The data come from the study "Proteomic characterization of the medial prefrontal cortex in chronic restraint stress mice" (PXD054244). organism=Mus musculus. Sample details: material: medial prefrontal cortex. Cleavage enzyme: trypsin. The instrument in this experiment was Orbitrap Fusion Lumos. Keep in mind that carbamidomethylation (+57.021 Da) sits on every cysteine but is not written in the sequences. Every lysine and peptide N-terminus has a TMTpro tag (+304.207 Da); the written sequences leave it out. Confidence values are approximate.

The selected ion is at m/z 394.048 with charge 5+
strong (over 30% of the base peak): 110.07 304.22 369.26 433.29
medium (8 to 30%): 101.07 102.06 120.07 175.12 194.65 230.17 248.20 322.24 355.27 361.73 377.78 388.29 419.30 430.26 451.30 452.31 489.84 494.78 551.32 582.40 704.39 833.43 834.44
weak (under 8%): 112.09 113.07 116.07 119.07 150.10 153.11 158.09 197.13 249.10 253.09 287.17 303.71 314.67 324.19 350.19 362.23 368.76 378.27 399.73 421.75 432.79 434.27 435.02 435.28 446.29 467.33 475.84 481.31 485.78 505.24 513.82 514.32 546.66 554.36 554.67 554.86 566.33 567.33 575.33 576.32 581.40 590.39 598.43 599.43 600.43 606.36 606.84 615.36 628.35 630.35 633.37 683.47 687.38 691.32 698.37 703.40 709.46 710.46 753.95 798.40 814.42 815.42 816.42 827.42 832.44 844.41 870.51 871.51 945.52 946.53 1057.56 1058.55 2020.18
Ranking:
- KQIEHDKR: 99%
Formula: C68[13C]21H151N19[15N]6O23
Share of listed intensity explained: 47%
Bonds covered: 7 of 7
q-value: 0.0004
Precursor neutral mass: 1965.204 Da
Peak annotations: [(101.07, "Imm-Q"), (102.06, "Imm-E"), (110.07, "Imm-H"), (112.09, "Imm-R-NH3"), (158.09, "y(1)-NH3"), (175.12, "y(1)"), (253.09, "int HD"), (287.17, "y(4)^3+"), (304.22, "y(2)^2+"), (361.73, "y(3)^2+"), (369.26, "b(1)^2+"), (421.75, "y(4)-NH3^2+"), (430.26, "y(4)^2+"), (433.29, "b(2)^2+"), (485.78, "y(5)-H2O^2+"), (489.84, "b(3)^2+"), (494.78, "y(5)^2+"), (551.32, "y(6)^2+"), (554.36, "b(4)^2+"), (606.84, "y(7)-NH3^2+"), (615.36, "y(7)^2+")]